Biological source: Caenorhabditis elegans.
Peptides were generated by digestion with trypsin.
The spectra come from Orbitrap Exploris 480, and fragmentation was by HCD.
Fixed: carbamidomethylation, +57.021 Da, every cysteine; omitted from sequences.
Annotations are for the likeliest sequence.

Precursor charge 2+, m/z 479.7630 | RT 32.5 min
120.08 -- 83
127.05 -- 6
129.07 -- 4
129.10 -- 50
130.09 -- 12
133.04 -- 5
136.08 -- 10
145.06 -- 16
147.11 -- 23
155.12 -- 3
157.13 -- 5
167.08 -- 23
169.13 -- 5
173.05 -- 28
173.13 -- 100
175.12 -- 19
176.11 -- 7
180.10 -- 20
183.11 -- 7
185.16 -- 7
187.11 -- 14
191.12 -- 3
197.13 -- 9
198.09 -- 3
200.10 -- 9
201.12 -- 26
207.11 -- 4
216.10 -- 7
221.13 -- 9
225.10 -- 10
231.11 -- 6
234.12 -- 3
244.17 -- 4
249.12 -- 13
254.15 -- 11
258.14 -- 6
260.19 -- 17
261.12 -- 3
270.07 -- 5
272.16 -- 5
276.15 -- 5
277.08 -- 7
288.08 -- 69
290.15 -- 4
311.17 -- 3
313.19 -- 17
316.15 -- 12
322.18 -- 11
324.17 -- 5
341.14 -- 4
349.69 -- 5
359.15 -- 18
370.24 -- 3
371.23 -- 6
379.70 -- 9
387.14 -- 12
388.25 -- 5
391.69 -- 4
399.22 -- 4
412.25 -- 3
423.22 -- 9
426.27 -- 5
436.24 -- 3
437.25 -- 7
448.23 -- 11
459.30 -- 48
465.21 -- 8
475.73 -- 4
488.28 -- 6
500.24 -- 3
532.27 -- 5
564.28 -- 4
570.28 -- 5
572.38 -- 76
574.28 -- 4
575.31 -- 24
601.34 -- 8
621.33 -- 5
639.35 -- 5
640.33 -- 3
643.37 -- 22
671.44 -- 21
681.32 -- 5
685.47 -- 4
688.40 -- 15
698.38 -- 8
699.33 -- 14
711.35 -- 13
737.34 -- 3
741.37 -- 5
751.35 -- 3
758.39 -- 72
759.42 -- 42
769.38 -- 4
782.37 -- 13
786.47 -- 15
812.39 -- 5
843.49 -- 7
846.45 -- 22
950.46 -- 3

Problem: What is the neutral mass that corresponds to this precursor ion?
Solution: A neutral mass of 957.511 Da follows from (m/z − 1.00728) × 2.

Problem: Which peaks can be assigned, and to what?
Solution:
147.11  y1 +K
260.19  y2 +I
388.25  y3 +Q
459.30  y4 +A
572.38  y5 +I
671.44  y6 +V
786.47  y7 +D
843.49  y8 +G
173.05  b2 +N[Deamidated]G
288.08  b3 +D
387.14  b4 +V
500.24  b5 +I
699.33  b7 +AQ
129.10  y1-H2O
130.09  y1-NH3
370.24  y3-H2O
371.23  y3-NH3
270.07  b3-H2O
681.32  b7-H2O
145.06  a2
359.15  a4
313.19  internal-IAQ
399.22  internal-DVIA
412.25  internal-VIAQ
426.27  internal-IAQI

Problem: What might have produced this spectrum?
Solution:
  N[Deamidated]GDVIAQIK (0.99)

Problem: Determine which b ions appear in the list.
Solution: b2, b3, b4, b5 and b7.